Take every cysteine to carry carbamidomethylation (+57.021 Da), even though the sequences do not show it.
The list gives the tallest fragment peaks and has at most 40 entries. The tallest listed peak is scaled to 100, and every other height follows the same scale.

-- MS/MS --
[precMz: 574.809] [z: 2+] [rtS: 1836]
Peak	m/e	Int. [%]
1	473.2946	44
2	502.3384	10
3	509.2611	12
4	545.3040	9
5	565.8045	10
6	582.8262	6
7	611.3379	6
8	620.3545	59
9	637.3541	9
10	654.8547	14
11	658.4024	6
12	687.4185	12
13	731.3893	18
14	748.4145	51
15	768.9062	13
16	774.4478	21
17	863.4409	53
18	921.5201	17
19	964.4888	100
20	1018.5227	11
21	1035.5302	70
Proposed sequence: LATDQFGLQR (confidence 0.99)
Theoretical neutral mass: 1147.5986 Da
Matched intensity: 68%
Cleavages seen: 5 of 9
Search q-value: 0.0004
Neutral mass: 1147.603 Da
Fragment matches:
mz,ion
964.49,y8+
1035.53,y9+
620.35,y5+
863.44,y7+
748.41,y6+
731.39,y6-NH3+
509.26,y9-H2O++
565.80,parent-H2O++
Another precursor seems to contribute: GQDLSGKDFSGQTLIR [z=3] - y4+ 502.34, y6+ 687.42, y7+ 774.45, y8+ 921.52

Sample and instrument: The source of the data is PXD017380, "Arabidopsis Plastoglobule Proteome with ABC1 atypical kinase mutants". The sample under study is from Arabidopsis thaliana. Sample conditions: strain: Col-0; time: 2.5 weeks growth; medium: soil, 16 hour photoperiod. Cleaved with trypsin. MS instrument: Q Exactive.